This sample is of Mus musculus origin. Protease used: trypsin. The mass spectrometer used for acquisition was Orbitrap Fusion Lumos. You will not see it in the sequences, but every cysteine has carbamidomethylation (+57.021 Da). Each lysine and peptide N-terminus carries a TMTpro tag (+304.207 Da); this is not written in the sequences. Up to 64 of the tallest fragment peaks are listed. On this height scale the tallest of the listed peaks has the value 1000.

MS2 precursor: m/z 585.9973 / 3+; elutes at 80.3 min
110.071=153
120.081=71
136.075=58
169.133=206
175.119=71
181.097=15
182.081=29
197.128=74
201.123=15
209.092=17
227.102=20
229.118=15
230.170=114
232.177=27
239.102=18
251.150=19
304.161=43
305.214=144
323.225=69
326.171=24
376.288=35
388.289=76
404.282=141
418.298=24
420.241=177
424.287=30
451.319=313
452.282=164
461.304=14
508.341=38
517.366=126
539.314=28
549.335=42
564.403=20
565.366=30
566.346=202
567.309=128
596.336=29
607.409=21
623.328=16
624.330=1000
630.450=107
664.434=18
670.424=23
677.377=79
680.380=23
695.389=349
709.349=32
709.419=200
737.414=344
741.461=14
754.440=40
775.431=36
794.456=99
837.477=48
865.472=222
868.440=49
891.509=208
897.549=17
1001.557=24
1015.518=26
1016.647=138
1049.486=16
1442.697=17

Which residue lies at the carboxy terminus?
Residue: lysine (K).

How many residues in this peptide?
It has 10 residues.

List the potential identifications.
DFGIQPVEDK
How sure: almost certain, 99%

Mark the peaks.
m/z 120.081: immonium F
m/z 169.133: PV-28 internal
m/z 197.128: PV internal
m/z 201.123: VE-28 internal
m/z 229.118: VE internal
m/z 305.214: intact tag
m/z 326.171: PVE internal
m/z 420.241: b1
m/z 451.319: y1
m/z 539.314: a2
m/z 566.346: y2
m/z 567.309: b2
m/z 596.336: a3
m/z 624.330: b3
m/z 677.377: y3-18
m/z 695.389: y3
m/z 709.419: a4
m/z 737.414: b4
m/z 794.456: y4
m/z 837.477: a5
m/z 865.472: b5
m/z 891.509: y5
m/z 1001.557: y6-18

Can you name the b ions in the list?
b1, b2, b3, b4 and b5.

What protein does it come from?
Ataxin-7-like protein 3B (Atxn7l3b, Q3UD01), residues 58 to 67.

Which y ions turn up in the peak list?
y1, y2, y3, y4 and y5.